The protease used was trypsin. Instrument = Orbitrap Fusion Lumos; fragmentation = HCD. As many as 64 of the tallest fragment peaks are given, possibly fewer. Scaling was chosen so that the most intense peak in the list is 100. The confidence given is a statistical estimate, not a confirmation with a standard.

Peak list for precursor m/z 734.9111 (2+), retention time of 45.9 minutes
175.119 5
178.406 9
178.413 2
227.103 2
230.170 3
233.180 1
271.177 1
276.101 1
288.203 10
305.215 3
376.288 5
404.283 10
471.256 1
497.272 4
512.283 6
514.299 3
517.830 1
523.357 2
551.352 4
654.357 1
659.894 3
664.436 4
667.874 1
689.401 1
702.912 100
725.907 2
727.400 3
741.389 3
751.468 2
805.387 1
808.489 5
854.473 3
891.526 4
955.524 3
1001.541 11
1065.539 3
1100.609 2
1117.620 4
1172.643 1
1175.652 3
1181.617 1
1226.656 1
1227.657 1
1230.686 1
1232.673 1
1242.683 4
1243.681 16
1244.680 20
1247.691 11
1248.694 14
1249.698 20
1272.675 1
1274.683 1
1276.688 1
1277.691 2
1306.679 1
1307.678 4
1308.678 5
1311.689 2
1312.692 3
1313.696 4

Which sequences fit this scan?
* [TMTpro]-VFLSGM[Oxidation]PELR, 99%

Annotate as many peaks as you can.
y1 = 175.119, y2 = 288.203, y4 = 514.299, y7 = 805.387, y9 = 1065.539, b1 = 404.283, b2 = 551.352, b3 = 664.436, b4 = 751.468, b5 = 808.489, b6 = 955.524, b8 = 1181.617, y2-NH3 = 271.177, y4-NH3 = 497.272, y6-CH4SO = 654.357, y7-CH4SO = 741.389, y8-CH4SO = 854.473, y9-CH4SO = 1001.541, b6-CH4SO = 891.526, b8-CH4SO = 1117.620, b9-H2O = 1276.688, a1 = 376.288, a2 = 523.357, precursor-CH4SO²⁺ = 702.912, precursor-H2O²⁺ = 725.907, tag ion = 305.215, b9-H2O+i = 1277.691

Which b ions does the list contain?
b1, b2, b3, b4, b5, b6 and b8.

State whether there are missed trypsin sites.
Missed cleavages: none.

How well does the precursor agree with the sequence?
Calculation gives m/z 734.9113, hence an error of -0.3 ppm.